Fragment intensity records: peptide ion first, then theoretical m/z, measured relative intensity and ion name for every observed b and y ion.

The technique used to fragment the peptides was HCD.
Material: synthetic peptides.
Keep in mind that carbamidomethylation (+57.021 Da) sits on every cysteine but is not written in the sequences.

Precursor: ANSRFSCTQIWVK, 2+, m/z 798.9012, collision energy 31
(147.113, 42) [y1]
(246.181, 42) [y2]
(432.261, 42) [y3]
(526.733, 42) [b9++]
(545.345, 11) [y4]
(583.275, 21) [b10++]
(676.314, 26) [b11++]
(725.848, 5) [b12++]
(924.399, 11) [b8]
(1052.458, 53) [b9]
(1165.542, 100) [b10]
(1351.621, 37) [b11]
(1450.690, 16) [b12]

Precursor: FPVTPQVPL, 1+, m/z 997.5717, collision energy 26
(229.155, 3) [y2]
(328.223, 4) [y3]
(344.197, 2) [b3]
(445.245, 13) [b4]
(553.334, 38) [y5]
(654.382, 9) [y6]
(670.356, 12) [b6]
(769.424, 100) [b7]
(850.503, 2) [y8]
(866.477, 2) [b8]

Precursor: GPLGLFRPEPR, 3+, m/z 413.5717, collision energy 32
(155.081, 38) [b2]
(175.119, 16) [y1]
(268.166, 2) [b3]
(272.172, 100) [y2]
(325.187, 1) [b4]
(327.688, 1) [y5++]
(401.214, 7) [y3]
(457.764, 7) [y7++]
(486.275, 82) [y8++]
(498.267, 19) [y4]
(542.817, 81) [y9++]
(591.343, 2) [y10++]

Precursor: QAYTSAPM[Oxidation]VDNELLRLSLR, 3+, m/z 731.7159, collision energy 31
(175.119, 12) [y1]
(200.103, 27) [b2]
(363.166, 17) [b3]
(464.214, 1) [b4]
(488.319, 2) [y4]
(557.341, 47) [y9++]
(614.854, 7) [y10++]
(664.388, 10) [y11++]
(737.906, 5) [y12++]
(786.432, 100) [y13++]
(821.951, 23) [y14++]
(865.467, 43) [y15++]
(915.991, 41) [y16++]
(997.522, 35) [y17++]
(1033.041, 7) [y18++]
(1113.674, 2) [y9]